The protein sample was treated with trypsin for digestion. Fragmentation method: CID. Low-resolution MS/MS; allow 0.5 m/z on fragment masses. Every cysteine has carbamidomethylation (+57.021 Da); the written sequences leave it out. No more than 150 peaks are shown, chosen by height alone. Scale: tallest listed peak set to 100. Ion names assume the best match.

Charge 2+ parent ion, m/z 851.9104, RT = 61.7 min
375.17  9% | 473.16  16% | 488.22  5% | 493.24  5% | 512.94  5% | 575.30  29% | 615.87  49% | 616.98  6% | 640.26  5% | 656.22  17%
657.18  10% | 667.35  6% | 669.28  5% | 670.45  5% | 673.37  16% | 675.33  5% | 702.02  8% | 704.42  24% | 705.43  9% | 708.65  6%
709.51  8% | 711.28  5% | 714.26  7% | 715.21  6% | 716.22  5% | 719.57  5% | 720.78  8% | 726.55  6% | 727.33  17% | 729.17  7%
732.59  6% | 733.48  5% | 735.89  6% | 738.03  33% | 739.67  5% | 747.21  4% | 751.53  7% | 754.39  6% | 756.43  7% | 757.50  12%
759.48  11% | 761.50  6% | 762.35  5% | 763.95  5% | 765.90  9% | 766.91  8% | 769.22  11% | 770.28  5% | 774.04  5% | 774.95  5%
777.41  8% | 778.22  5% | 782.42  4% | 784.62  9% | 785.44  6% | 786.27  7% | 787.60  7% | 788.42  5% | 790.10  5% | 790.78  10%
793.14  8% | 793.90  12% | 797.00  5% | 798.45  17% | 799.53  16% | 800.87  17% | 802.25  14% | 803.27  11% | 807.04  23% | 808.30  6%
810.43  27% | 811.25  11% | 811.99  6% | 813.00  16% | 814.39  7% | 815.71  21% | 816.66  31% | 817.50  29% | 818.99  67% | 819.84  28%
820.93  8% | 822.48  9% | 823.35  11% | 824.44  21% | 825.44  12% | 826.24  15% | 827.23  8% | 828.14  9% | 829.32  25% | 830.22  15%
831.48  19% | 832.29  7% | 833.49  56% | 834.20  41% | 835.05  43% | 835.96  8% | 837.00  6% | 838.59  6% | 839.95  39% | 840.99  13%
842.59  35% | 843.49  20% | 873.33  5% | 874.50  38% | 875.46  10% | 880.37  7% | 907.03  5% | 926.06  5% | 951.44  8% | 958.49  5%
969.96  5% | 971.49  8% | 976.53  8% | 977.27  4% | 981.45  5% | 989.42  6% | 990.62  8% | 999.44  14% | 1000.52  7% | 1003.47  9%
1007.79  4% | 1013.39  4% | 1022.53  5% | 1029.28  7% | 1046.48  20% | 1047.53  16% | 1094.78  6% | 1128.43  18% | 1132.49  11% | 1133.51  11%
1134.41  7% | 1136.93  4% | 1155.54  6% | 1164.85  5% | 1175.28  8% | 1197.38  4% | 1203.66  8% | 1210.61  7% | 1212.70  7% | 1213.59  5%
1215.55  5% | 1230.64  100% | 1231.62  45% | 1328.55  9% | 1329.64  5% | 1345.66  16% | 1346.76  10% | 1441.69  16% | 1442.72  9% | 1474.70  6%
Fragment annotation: 375.17 -> y3; 575.30 -> y5; 704.42 -> y6; 817.50 -> y7; 874.50 -> y8; 1046.48 -> y10; 1230.64 -> y12; 615.87 -> y12²⁺; 1345.66 -> y13; 673.37 -> y13²⁺; 1474.70 -> y14; 738.03 -> y14²⁺; 473.16 -> b4; 714.26 -> b7; 829.32 -> b8; 999.44 -> b10; 1128.43 -> b11; 1215.55 -> b12; 1328.55 -> b13; 1441.69 -> b14; 1212.70 -> y12-H2O; 981.45 -> b10-H2O; 842.59 -> parent-H2O²⁺; 705.43 -> y6 isotope; 830.22 -> b8 isotope; 875.46 -> y8 isotope; 1000.52 -> b10 isotope; 1047.53 -> y10 isotope; 1231.62 -> y12 isotope; 1329.64 -> b13 isotope; 1346.76 -> y13 isotope; 1442.72 -> b14 isotope
Candidate: VEEDPSGDGLESLISR
How sure: 99%
Chemical formula: C70H115N19O30 | Calculated mass: 1701.8057 Da | Share of listed intensity explained: 35%